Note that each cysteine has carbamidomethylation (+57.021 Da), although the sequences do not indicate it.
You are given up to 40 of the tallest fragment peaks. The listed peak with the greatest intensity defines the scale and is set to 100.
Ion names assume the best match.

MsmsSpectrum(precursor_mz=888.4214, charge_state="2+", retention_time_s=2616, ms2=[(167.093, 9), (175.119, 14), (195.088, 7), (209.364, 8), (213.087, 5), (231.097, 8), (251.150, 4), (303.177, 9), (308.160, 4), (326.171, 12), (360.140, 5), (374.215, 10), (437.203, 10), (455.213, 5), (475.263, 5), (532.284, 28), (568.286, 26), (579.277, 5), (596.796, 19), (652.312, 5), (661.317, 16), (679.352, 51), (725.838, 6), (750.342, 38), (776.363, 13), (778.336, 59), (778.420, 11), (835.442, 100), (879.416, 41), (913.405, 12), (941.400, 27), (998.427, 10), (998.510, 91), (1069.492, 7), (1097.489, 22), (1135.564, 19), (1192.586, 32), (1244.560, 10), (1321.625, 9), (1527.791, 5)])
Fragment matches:
175.12	y1
303.18	y3
374.22	y4
475.26	y5
532.28	y6
679.35	y7
778.42	y8
835.44	y9
998.51	y10
1135.56	y11
568.29	y11++
1192.59	y12
596.80	y12++
1321.63	y13
661.32	y13++
725.84	y14++
776.36	y15++
326.17	b3
455.21	b4
778.34	b7
941.40	b8
998.43	b9
1097.49	b10
1244.56	b11
652.31	y13-H2O++
308.16	b3-H2O
437.20	b4-H2O
750.34	a7
913.41	a8
1069.49	a10
879.42	precursor-H2O++
167.09	int GH-CO
195.09	int GH
213.09	int TE-H2O
231.10	int TE
360.14	int TEE
Candidate sequences:
  [-17.0265]-QLTEEGHYGVFGTAGAR: 0.99
Elemental formula: C78H114N22O26
Theoretical neutral mass: 1774.8275 Da
Cleavages seen: 14 of 16
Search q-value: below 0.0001
Taxon: Cupriavidus necator
Neutral mass: 1774.828 Da
Residues whose order the peaks leave open: Q1-L2, G15-A16

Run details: The sample is from Cupriavidus necator H16. Sample conditions: strain: H16 (DSM 428); genome: GCA_000009285.2; material: whole cells; setting: chemostat steady state; medium: minimal medium, ammonium limitation (fructose carbon source); dilution rate: 0.20 per hour. Protease used: trypsin. Acquisition: HCD on Q Exactive HF.